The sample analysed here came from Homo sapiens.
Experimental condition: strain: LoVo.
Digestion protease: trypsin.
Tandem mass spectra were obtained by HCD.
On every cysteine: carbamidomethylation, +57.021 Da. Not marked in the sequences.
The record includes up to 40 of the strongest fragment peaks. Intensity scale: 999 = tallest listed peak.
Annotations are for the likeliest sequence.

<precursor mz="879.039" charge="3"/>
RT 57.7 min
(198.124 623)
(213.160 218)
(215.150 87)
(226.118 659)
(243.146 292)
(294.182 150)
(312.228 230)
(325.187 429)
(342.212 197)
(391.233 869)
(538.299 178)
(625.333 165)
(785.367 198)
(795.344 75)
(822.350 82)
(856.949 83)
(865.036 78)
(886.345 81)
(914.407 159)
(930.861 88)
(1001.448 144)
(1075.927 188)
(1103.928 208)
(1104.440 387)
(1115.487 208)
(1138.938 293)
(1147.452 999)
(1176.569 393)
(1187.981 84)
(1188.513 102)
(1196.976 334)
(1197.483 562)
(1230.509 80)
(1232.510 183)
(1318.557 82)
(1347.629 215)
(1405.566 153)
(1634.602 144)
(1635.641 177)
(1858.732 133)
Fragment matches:
294.18,y2 +FK
391.23,y3 +P
538.30,y4 +F
625.33,y5 +S
785.37,y6 +C
914.41,y7 +E
1001.45,y8 +S
1115.49,y9 +N
1230.51,y10 +D
1634.60,y14
886.35,y15 2+ +H
1858.73,y16 +S
1103.93,y19 2+ +GYQ
1147.45,y20 2+ +S
1196.98,y21 2+ +V
1232.51,y22 2+ +A
243.15,b2 +(+43.01)-KA
342.21,b3 +V
1318.56,b12
1138.94,y20-NH3 2+
1187.98,y21-H2O 2+
226.12,b2-NH3
325.19,b3-NH3
215.15,a2
1197.48,y21 2+ isotope
Plausible peptides:
1) (+43.01)-KAVSGYQSHDDSSDNSECSFPFK | 99%
Modified residues: carbamylation on the N-terminus
Chemical formula: C110H159N31O43S
Calculated mass: 2634.0929 Da
Backbone bonds with an ion: 17 of 22
Protein match: Zinc finger MYM-type protein 2 (ZMYM2, Q9UBW7)
Species: Homo sapiens
Residues the ladder does not order: G5-Q7, D10-S12, F22-K23